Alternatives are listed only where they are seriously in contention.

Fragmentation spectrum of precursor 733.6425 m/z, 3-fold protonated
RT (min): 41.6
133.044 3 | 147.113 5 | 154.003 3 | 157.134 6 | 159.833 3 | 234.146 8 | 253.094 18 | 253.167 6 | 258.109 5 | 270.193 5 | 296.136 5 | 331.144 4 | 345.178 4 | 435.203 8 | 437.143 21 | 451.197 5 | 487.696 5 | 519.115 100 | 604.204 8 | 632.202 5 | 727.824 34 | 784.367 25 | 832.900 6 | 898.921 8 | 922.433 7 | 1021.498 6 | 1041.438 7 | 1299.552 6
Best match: HDC(triox)DLLREQYEEEQESK - probable, 90%
Modifications: trioxidation on C3; Chemical formula: C88H135N25O39S; Precursor mass error: -0.6 ppm; Share of listed intensity explained: 70%; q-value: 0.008; Protein match: Myosin-2 (Myh2, G3UW82); Residues: 1345-1361; Species: Mus musculus; Neutral mass: 2197.906 Da; Order taken from the database: H1-D2, C3-D4, E8-Q9, Y10-E15
Peak identities:
y1+ 147.11
y2+ 234.15
b2+ 253.09
internal EQ 258.11
internal LR 270.19
y3-H2O+ 345.18
b7++ 451.20
b4+ 519.12
a5+ 604.20
b5+ 632.20
y11++ 727.82
y12++ 784.37
y8+ 1041.44

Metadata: Organism(s): Mus musculus. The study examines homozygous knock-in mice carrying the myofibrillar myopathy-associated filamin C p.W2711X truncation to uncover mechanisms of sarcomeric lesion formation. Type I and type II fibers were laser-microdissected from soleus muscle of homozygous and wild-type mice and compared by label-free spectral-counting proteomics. Experimental condition: material: soleus muscle fiber sarcoplasm, laser-microdissected; extract: tryptic digest. Proteins were cut into peptides with trypsin. Mass spectrometer used: Q Exactive.